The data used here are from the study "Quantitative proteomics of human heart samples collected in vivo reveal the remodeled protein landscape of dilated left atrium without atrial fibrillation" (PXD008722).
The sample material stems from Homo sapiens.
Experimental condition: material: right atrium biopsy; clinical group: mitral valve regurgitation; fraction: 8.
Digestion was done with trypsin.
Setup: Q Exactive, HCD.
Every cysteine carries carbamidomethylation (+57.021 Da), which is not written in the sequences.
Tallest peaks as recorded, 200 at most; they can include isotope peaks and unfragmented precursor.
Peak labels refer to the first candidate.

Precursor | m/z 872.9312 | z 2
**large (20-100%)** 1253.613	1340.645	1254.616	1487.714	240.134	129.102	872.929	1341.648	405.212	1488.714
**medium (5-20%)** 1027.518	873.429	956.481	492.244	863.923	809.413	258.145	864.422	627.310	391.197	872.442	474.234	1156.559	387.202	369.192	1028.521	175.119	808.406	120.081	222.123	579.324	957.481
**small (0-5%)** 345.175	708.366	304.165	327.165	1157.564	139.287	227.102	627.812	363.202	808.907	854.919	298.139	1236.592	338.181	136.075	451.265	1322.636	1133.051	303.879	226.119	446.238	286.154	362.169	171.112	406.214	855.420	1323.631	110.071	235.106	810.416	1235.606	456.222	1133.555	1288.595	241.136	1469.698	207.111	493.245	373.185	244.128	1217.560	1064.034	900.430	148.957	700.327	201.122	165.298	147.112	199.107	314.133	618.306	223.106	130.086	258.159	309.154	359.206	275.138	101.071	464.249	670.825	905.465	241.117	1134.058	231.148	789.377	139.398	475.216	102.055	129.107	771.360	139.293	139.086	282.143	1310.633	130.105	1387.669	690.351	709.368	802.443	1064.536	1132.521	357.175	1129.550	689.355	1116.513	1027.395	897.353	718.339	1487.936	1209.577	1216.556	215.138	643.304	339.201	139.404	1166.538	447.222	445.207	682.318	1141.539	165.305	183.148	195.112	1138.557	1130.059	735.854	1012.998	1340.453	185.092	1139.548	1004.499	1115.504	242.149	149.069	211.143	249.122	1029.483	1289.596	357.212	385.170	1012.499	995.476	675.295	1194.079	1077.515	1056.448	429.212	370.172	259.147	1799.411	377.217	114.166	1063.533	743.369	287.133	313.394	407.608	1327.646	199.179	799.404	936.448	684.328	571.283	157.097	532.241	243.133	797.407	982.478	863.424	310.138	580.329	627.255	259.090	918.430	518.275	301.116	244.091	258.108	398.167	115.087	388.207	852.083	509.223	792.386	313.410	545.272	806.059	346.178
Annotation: 175.12 y1, 338.18 y2, 451.27 y3, 579.32 y4, 708.37 y5, 809.41 y6, 956.48 y7, 1027.52 y8, 1156.56 y9, 1253.61 y10, 627.31 y10(2+), 1340.65 y11, 670.83 y11(2+), 1487.71 y12, 808.41 y13(2+), 258.15 b2, 405.21 b3, 492.24 b4, 718.34 b6, 789.38 b7, 936.45 b8, 1166.54 b10, 690.35 y5-H2O, 792.39 y6-NH3, 1138.56 y9-H2O, 1235.61 y10-H2O, 1236.59 y10-NH3, 618.31 y10-H2O(2+), 1322.64 y11-H2O, 1469.70 y12-H2O, 735.85 y12-NH3(2+), 799.40 y13-H2O(2+), 240.13 b2-H2O, 241.12 b2-NH3, 387.20 b3-H2O, 474.23 b4-H2O, 475.22 b4-NH3, 571.28 b5-H2O, 700.33 b6-H2O, 771.36 b7-H2O, 918.43 b8-H2O, 102.06 a1, 377.22 a3, 464.25 a4, 863.92 precursor-H2O(2+), 872.93 precursor(2+), 157.10 int. SP-CO, 185.09 int. SP, 199.11 int. PE-CO, 207.11 int. FS-CO, 227.10 int. PE, 235.11 int. FS, 242.15 int. QL, 249.12 int. FT, 258.11 int. EQ, 298.14 int. PEA, 314.13 int. SPE, 363.20 int. KFS, 385.17 int. SPEA, 445.21 int. PEAF, 675.30 int. PEAFTE, 101.07 imm Q, 120.08 imm F, 136.08 imm Y, 241.14 b2-H2O+i, 259.15 b2+i, 388.21 b3-H2O+i, 406.21 b3+i, 493.25 b4+i, 580.33 y4+i, 627.81 y10(2+)+i, 709.37 y5+i, 808.91 y13(2+)+i, 810.42 y6+i, 864.42 precursor-H2O(2+)+i, 873.43 precursor(2+)+i, 957.48 y7+i, 1028.52 y8+i, 1157.56 y9+i, 1254.62 y10+i, 1323.63 y11-H2O+i, 1341.65 y11+i, 1488.71 y12+i
Suggested sequence: EKFSPEAFTEQLYR [very strong]
Mods: none
Mass error: +0.6 ppm
Explained intensity: 77%